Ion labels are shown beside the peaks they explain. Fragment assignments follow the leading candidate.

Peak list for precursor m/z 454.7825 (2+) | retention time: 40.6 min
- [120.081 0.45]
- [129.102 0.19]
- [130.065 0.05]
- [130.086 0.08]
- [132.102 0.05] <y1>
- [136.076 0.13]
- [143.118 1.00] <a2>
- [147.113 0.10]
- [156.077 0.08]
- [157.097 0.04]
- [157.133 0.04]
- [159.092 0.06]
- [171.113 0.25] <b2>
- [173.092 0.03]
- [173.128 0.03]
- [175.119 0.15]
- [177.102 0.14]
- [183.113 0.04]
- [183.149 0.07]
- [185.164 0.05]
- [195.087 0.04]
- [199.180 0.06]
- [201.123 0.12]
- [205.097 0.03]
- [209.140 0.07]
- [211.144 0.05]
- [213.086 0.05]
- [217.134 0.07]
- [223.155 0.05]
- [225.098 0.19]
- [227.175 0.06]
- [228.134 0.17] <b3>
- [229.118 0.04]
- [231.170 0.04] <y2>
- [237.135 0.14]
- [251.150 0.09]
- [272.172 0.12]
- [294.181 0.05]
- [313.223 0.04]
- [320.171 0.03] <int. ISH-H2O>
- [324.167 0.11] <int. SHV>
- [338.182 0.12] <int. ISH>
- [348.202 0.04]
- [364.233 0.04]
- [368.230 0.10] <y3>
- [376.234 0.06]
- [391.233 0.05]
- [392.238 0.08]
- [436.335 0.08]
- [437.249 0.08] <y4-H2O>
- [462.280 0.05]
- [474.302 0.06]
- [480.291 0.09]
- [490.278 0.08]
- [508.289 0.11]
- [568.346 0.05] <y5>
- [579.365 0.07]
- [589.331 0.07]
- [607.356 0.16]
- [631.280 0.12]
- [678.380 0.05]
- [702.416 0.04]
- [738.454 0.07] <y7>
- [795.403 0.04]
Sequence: AVGLISHVL
Certainty: confident, 99%
PTMs: none | Theoretical neutral mass: 907.5491 Da | Share of listed intensity explained: 33% | Bond coverage: 6 of 8 | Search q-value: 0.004 | From protein: Methylglutaconyl-CoA hydratase, mitochondrial (Auh, Q9JLZ3) | Protein positions: 225-233 | Observed mass: 907.550 Da | Peptide ends: one end was not made by the enzyme

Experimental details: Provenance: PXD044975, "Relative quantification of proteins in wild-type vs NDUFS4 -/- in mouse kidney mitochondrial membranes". Sample: Mus musculus. Recorded for this sample: material: kidney mitochondrial membranes; genotype: Ndufs4 knockout (-/-); health: Leigh syndrome model; time: age 4-5 weeks. The sample was digested using trypsin. Spectra were acquired by HCD fragmentation; the instrument was Q Exactive HF.